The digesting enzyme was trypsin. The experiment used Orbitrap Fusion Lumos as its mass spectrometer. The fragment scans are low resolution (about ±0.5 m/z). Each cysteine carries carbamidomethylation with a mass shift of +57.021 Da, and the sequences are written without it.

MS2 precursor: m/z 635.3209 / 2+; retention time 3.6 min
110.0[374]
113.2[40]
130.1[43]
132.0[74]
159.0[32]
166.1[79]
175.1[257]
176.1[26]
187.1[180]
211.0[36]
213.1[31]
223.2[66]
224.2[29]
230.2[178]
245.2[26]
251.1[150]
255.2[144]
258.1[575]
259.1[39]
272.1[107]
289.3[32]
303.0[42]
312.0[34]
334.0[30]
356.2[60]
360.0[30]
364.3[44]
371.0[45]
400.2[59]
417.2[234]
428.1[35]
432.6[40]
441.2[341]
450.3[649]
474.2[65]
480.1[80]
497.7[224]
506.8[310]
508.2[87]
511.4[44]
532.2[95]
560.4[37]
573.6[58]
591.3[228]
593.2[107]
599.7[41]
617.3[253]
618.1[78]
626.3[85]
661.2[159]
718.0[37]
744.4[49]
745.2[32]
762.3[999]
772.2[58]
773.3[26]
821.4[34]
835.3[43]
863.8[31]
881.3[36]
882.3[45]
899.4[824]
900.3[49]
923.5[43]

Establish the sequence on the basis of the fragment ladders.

From precursor m/z 635.3209 and charge 2+, the neutral mass comes to 1268.627 Da.

y ions: C-terminus first, starting mass water plus a proton (19.018):
y1 175.1: +156.1 = R
y2 303.0: +127.9 = K/Q
y3 417.2: +114.2 = N
y4 532.2: +115.0 = D
y5 661.2: +129.0 = E
y6 762.3: +101.1 = T
y7 899.4: +137.1 = H
Gap between the last y ion and the whole peptide (MH+): 370.2 = a gap, left open

The b series goes from the N-terminus, and its starting value is a proton (1.007):
b2 258.1: +257.1 = a gap that fits A + W, or C(+57.02) + P, or E + K/Q, or R + T (order open)
b4 508.2: +250.1 = a gap that fits H + L/I, or S + Y (order open)

The complement of y 899.4 lies 113.1 from b 258.1: L/I

That gives [gap 257.1]LHTEDN(K/Q)R; these steps do not settle the rest. L stands for leucine or isoleucine, which have the same mass.

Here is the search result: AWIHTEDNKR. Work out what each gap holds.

257.1 = AW (calculated 257.116)
The peptide's calculated mass is 1268.626 Da.

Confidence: 0.99
What each peak is:
110.0 → imm H
159.0 → imm W
175.1 → y1
230.2 → a2
258.1 → b2
303.0 → y2
400.2 → y3-NH3
417.2 → y3
441.2 → y7-H2O 2+
450.3 → y7 2+
506.8 → y8 2+
508.2 → b4
532.2 → y4
591.3 → b5-H2O
626.3 → prec-H2O 2+
661.2 → y5
744.4 → y6-H2O
762.3 → y6
835.3 → b7-H2O
881.3 → y7-H2O
882.3 → y7-NH3
899.4 → y7
900.3 → y7 isotope